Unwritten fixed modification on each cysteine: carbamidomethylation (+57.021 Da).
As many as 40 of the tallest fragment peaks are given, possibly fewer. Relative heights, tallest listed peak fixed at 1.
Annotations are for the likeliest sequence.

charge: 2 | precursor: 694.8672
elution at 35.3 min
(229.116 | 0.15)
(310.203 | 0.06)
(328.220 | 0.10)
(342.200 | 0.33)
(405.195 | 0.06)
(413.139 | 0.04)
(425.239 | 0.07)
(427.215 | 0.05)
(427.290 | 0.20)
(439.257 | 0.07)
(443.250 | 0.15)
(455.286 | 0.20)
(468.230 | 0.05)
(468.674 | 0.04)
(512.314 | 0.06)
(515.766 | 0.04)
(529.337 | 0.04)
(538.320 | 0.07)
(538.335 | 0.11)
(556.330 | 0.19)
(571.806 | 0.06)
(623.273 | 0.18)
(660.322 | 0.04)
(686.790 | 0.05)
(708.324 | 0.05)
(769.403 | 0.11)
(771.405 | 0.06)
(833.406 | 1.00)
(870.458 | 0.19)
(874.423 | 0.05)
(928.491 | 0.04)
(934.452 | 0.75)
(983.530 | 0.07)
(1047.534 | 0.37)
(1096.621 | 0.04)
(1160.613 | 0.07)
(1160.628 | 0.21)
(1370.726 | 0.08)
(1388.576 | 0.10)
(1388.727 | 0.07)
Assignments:
y(3) +EEK	405.195
y(5) +AM[Oxidation]	623.273
y(7) +PI	833.406
y(8) +T	934.452
y(9) +I	1047.534
y(10) +L	1160.628
b(2) +VE	229.116
b(3) +L	342.200
b(4) +I	455.286
b(5) +T	556.330
y(7)-CH4SO	769.403
y(8)-CH4SO	870.458
y(9)-NH3²⁺	515.766
y(10)-CH4SO	1096.621
y(10)-H2O²⁺	571.806
b(5)-H2O	538.320
a(4)	427.290
precursor	1388.727
internal LIT	328.220
Interpretation: VELITPIAM[Oxidation]EEK, 99%
Modified residues: oxidation on M9
Monoisotopic mass: 1387.7269 Da
Precursor mass error: -5.1 ppm
Share of listed intensity explained: 76%
Cleavages seen: 6 of 11
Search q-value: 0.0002
Protein: Elongation factor Tu (tufA, Q99QM0)
Location: 363-374
Measured neutral mass: 1387.720 Da
Peptide ends: one end was not made by the enzyme

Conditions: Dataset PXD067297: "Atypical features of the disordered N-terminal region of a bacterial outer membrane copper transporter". Material from Caulobacter vibrioides NA1000 was analysed. Experimental condition: strain: NA1000; medium: PYE. The digesting enzyme was trypsin. The measurements were made on timsTOF Pro.